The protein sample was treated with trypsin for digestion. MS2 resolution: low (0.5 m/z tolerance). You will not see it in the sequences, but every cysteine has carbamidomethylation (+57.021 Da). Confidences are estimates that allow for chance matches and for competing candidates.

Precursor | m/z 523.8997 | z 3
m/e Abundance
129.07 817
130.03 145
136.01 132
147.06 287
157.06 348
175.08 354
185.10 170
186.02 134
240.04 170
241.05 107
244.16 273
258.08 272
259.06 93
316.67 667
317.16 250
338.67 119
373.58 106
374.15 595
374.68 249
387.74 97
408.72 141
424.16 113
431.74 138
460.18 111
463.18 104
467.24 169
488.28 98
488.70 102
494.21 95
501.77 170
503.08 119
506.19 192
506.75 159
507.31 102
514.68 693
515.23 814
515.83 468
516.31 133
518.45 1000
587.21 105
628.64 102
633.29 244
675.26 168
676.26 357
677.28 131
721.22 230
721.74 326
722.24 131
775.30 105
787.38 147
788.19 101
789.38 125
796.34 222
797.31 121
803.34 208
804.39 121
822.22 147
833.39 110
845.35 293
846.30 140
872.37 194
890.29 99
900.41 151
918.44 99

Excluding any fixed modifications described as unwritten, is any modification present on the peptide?
No.

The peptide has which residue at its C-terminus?
R, arginine.

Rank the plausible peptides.
KGQCYHYDQTNR (0.99)

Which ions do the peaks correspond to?
y1+ at 175.08, y1-H2O+ at 157.06, y11++ at 721.74, y5+ at 633.29, y6+ at 796.34, y7++ at 467.24, Y immonium at 136.01, y6+ isotope at 797.31, b6++ at 387.74